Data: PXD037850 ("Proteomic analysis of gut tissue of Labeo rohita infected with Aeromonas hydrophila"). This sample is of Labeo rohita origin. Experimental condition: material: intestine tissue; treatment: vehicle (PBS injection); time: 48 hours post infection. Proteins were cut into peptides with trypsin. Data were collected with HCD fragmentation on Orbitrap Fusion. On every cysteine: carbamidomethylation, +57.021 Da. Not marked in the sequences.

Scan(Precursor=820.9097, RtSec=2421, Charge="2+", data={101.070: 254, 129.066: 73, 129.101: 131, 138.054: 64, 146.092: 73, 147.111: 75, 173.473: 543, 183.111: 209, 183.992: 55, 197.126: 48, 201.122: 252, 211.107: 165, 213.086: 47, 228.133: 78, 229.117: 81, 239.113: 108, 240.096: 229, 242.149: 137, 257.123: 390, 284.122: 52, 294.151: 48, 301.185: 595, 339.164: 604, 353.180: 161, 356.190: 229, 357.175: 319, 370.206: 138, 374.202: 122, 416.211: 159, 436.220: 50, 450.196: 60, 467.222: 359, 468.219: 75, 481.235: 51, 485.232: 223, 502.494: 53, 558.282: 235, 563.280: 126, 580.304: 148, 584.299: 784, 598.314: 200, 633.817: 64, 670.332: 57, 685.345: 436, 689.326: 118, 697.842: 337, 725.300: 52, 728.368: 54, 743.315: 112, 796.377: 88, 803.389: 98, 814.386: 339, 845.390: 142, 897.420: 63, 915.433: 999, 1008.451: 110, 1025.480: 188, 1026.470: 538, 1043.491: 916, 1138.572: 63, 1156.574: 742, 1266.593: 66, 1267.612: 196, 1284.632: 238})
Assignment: EVQQLQTETPADGPK (prob. 99%)
Mods: none; Molecular formula: C69H113N19O27; Theoretical neutral mass: 1639.8053 Da; Error: -0.3 ppm; Matched intensity: 77%; Cleavages seen: 11 of 14; Observed mass: 1639.805 Da
Annotated peaks: imm Q 101.070; y1-H2O 129.101; y1 147.111; a2 201.122; b2-H2O 211.107; internal-VQ 228.133; b2 229.117; internal-QL 242.149; internal-QQ 257.123; internal-PAD 284.122; y3 301.185; b3-H2O 339.164; internal-VQQ 356.190; b3 357.175; internal-QQL 370.206; y4 416.211; b4-H2O 467.222; b4 485.232; b5-H2O 580.304; y6 584.299; b5 598.314; y12-H2O++ 633.817; y7 685.345; y13-H2O++ 697.842; y8-H2O 796.377; y8 814.386; y9-H2O 897.420; y9 915.433; y10-H2O 1025.480; y10-NH3 1026.470; y10 1043.491; y11-H2O 1138.572; y11 1156.574; y12-NH3 1267.612; y12 1284.632